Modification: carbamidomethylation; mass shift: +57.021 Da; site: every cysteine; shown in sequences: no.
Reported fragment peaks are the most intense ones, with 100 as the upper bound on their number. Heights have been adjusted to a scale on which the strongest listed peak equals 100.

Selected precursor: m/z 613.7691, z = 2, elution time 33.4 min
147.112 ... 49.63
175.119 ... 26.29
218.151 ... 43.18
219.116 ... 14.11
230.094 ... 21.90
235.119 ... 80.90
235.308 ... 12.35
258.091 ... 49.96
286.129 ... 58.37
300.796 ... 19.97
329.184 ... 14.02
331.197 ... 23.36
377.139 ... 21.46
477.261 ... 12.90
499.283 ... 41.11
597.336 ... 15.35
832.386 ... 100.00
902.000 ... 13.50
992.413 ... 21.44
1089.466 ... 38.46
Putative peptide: HPCPLCDEAK (confidence 0.99)
Modifications: only the fixed ones
Mass error: +1.4 ppm
Cleavages seen: 5 of 9
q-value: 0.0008
Taxon: Rattus norvegicus
Measured neutral mass: 1225.524 Da
Stretches of unproven order: P4-E8
Explained peaks:
* 147.112 = y1
* 218.151 = y2
* 230.094 = int(PC-CO)
* 235.119 = b2
* 258.091 = int(PC)
* 329.184 = y3-H2O
* 377.139 = b3-H2O
* 832.386 = y7
* 992.413 = y8
* 1089.466 = y9

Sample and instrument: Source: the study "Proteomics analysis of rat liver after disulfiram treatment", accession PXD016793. The sample is from Rattus norvegicus. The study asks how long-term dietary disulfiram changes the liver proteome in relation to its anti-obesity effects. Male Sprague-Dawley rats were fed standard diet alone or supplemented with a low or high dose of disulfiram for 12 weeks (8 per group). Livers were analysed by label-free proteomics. Proteins were cut into peptides with trypsin. Which instrument and fragmentation? Q Exactive and HCD.